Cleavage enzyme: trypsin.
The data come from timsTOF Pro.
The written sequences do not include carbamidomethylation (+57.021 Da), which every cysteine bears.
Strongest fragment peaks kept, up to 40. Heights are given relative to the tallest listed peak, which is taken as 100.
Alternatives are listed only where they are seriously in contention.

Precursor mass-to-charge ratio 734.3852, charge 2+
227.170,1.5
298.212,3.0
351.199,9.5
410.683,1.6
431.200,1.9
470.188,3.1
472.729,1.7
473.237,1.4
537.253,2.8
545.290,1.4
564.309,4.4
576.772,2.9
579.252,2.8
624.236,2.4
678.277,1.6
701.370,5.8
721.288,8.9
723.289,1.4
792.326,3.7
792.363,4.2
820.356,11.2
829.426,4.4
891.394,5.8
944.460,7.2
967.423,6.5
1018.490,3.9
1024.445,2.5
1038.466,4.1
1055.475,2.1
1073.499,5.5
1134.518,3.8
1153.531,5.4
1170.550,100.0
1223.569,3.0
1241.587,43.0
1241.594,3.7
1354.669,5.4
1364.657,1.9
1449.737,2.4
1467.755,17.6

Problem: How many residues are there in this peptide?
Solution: Its length is 13 residues.

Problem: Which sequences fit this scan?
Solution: LLAPEDQHNVFGK [near certain]

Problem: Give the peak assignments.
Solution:
- 298.212: b3
- 351.199: y3
- 470.188: internal PEDQ
- 472.729: y8++
- 537.253: y9++
- 564.309: y5
- 576.772: y10-H2O++
- 701.370: y6
- 721.288: internal PEDQHN
- 829.426: y7
- 944.460: y8
- 1018.490: b9
- 1055.475: y9-H2O
- 1073.499: y9
- 1153.531: y10-NH3
- 1170.550: y10
- 1223.569: y11-H2O
- 1241.587: y11
- 1354.669: y12
- 1467.755: p

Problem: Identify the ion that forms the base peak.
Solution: The ion y10 gives the peak at m/z 1170.550; it corresponds to the last 10 residues (PEDQHNVFGK), charge 1+.

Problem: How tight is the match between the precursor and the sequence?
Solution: By calculation the m/z is 734.3832, which means an error of +2.8 ppm.